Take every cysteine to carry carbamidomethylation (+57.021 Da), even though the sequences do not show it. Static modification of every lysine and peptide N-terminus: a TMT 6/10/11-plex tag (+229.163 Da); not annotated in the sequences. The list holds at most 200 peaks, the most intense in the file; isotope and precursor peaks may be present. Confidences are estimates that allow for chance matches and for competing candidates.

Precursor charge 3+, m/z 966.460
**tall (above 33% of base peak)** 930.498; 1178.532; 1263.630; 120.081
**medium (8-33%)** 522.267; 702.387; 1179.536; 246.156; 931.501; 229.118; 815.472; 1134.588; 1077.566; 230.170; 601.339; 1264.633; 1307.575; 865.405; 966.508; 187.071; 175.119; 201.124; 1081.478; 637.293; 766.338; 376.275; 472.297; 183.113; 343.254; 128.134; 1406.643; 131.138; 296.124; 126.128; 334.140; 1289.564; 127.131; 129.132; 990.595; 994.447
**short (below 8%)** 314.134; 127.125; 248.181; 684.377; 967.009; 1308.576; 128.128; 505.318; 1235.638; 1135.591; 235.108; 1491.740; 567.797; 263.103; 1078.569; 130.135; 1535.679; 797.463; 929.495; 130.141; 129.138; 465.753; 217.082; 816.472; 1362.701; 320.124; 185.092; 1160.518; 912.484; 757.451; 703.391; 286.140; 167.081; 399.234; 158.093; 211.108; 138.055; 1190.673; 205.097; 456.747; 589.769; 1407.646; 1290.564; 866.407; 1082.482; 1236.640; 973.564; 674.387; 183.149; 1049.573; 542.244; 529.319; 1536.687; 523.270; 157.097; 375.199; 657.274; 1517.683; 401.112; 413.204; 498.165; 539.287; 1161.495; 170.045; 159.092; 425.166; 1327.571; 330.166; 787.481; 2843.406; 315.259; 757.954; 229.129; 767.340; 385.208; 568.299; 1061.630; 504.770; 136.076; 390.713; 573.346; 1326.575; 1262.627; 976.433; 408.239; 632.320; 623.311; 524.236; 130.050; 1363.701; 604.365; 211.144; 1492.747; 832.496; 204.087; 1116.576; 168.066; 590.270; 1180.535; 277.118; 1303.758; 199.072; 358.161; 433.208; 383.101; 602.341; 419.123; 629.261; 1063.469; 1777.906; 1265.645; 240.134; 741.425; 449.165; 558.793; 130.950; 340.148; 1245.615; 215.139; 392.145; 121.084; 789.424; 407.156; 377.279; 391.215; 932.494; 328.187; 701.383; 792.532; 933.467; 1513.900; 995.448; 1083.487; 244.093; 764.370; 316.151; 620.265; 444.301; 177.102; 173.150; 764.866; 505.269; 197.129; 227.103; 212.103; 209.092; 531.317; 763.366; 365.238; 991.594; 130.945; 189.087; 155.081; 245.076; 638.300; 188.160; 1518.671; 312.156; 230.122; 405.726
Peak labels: 175.119 y1+ +R, 246.156 y2+ +A, 375.199 y3+ +E, 522.267 y4+ +F, 637.293 y5+ +D, 766.338 y6+ +E, 865.405 y7+ +V, 433.208 y7++, 994.447 y8+ +E, 1081.478 y9+ +S, 1178.532 y10+ +P, 589.769 y10++, 1307.575 y11+ +E, 1406.643 y12+ +V, 1535.679 y13+ +E, 343.254 b1+ +L, 472.297 b2+ +E, 601.339 b3+ +E, 702.387 b4+ +T, 815.472 b5+ +L, 930.498 b6+ +D, 1077.566 b7+ +F, 1134.588 b8+ +G, 1263.630 b9+ +E, 1362.701 b10+ +V, 1491.740 b11+ +E, 158.093 y1-NH3+, 229.129 y2-NH3+, 620.265 y5-NH3+, 976.433 y8-H2O+, 1063.469 y9-H2O+, 1160.518 y10-H2O+, 1161.495 y10-NH3+, 1289.564 y11-H2O+, 1517.683 y13-H2O+, 684.377 b4-H2O+, 797.463 b5-H2O+, 912.484 b6-H2O+, 1116.576 b8-H2O+, 1245.615 b9-H2O+, 315.259 a1+, 444.301 a2+, 573.346 a3+, 787.481 a5+, 1049.573 a7+, 1235.638 a9+, 157.097 internal PS-CO, 167.081 internal PS-H2O, 177.102 internal FG-CO, 185.092 internal PS, 187.071 internal GE, 189.087 internal SE-CO, 197.129 internal TL-H2O, 199.072 internal SE-H2O, 201.124 internal LD-CO, 205.097 internal FG, 209.092 internal EP-H2O, 215.139 internal TL, 217.082 internal SE, 227.103 internal EP, 229.118 internal LD, 235.108 internal DF-CO, 245.076 internal ED, 263.103 internal DF, 277.118 internal FE, 286.140 internal GEV, 296.124 internal EPS-H2O, 312.156 internal TLD-H2O, 314.134 internal EPS, 316.151 internal SEV, 320.124 internal DFG, 328.187 internal VEV, 330.166 internal TLD, 334.140 internal FGE, 340.148 internal EVE-H2O, 358.161 internal EVE, 392.145 internal EDF, 413.204 internal VEPS, 449.165 internal DFGE, 542.244 internal PSEVE, 657.274 internal PSEVED, 120.081 Imm-F, 230.170 cleaved tag, 126.128 reporter ion, 127.125 reporter ion, 127.131 reporter ion, 128.128 reporter ion, 128.134 reporter ion, 129.132 reporter ion, 129.138 reporter ion, 130.135 reporter ion, 130.141 reporter ion, 131.138 reporter ion, 121.084 Imm-F iso1, 230.122 internal LD iso1, 523.270 y4+ iso1, 590.270 y10++ iso1, 602.341 b3+ iso1, 638.300 y5+ iso1, 703.391 b4+ iso1, 767.340 y6+ iso1, 816.472 b5+ iso1, 866.407 y7+ iso1, 931.501 b6+ iso1, 995.448 y8+ iso1, 1078.569 b7+ iso1, 1082.482 y9+ iso1, 1083.487 y9+ iso2, 1135.591 b8+ iso1, 1179.536 y10+ iso1, 1180.535 y10+ iso2, 1236.640 a9+ iso1, 1264.633 b9+ iso1, 1265.645 b9+ iso2, 1290.564 y11-H2O+ iso1, 1308.576 y11+ iso1, 1363.701 b10+ iso1, 1407.646 y12+ iso1, 1492.747 b11+ iso1, 1536.687 y13+ iso1
Top hit: LEETLDFGEVEVEPSEVEDFEAR
Est. probability: 99%
Not ruled out: -
PTMs: only the fixed ones
Elemental formula: C124[13C]4H194N27[15N]O48
Monoisotopic mass: 2896.3705 Da
Share of listed intensity explained: 81%
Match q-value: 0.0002
Protein match: E3 ubiquitin-protein ligase AMFR (AMFR, Q9UKV5)
Position in protein: 545-567
Species: Homo sapiens
Measured neutral mass: 2896.358 Da

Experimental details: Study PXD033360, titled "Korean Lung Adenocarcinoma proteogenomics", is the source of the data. The material is from Homo sapiens. Peptides were produced with trypsin as the protease. Which instrument and fragmentation? Q Exactive and HCD.